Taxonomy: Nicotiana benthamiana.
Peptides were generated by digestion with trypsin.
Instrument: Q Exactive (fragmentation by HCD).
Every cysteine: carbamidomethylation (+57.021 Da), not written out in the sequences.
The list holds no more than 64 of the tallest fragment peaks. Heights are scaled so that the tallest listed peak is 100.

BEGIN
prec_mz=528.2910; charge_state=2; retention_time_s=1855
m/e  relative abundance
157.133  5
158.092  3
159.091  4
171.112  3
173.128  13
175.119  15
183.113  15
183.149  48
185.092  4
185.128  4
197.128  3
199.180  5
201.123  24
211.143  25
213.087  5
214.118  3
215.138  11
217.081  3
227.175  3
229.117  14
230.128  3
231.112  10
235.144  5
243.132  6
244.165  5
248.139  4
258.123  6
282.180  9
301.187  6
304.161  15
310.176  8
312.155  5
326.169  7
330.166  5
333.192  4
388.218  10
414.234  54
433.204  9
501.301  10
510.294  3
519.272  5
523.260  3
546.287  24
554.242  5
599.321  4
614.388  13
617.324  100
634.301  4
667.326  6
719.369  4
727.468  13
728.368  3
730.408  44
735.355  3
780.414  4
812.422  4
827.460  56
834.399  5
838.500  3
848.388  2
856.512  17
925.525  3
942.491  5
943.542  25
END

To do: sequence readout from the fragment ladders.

Given a precursor m/z of 528.2910 and a charge of 2+, the neutral mass equals 1054.567 Da.

y series (read from the C-terminus; start 19.018, water plus a proton):
y1 175.119: +156.101 = R
y2 304.161: +129.042 = E
y3 433.204: +129.043 = E
y4 546.287: +113.083 = L/I
y5 617.324: +71.037 = A
y6 730.408: +113.084 = L/I
y7 827.460: +97.052 = P
y8 942.491: +115.031 = D
What is left from the last y ion to MH+: 113.08 = L/I

b ions, from the N-terminus, starting at a proton (1.007):
b2 229.117: +228.110 = tentatively D + L/I, or E + V, or M + P, order unknown
b3 326.169: +97.052 = P
b5 510.294: +184.125 = tentatively A + L/I, order unknown

We match the spectrum to LDPLALEER, calculated mass 1054.566 Da. Caveat: nothing in these steps tells L from I.

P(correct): 0.99
Explained peaks:
m/z 175.119: y1
m/z 304.161: y2
m/z 433.204: y3
m/z 546.287: y4
m/z 617.324: y5
m/z 730.408: y6
m/z 827.460: y7
m/z 414.234: y7++
m/z 942.491: y8
m/z 229.117: b2
m/z 326.169: b3
m/z 510.294: b5
m/z 158.092: y1-NH3
m/z 201.123: a2
m/z 157.133: LA-CO internal
m/z 183.149: PL-CO internal
m/z 185.092: DP-CO internal
m/z 185.128: LA internal
m/z 211.143: PL internal
m/z 213.087: DP internal
m/z 215.138: LE-CO internal
m/z 243.132: LE internal
m/z 282.180: PLA internal
Likely also present: LSELLLSGPK, 2+, precursor 528.82. Ions: y2 244.165, y3 301.187, b3 330.166, y4 388.218, y5 501.301, y6 614.388, y7 727.468, y8 856.512, y9 943.542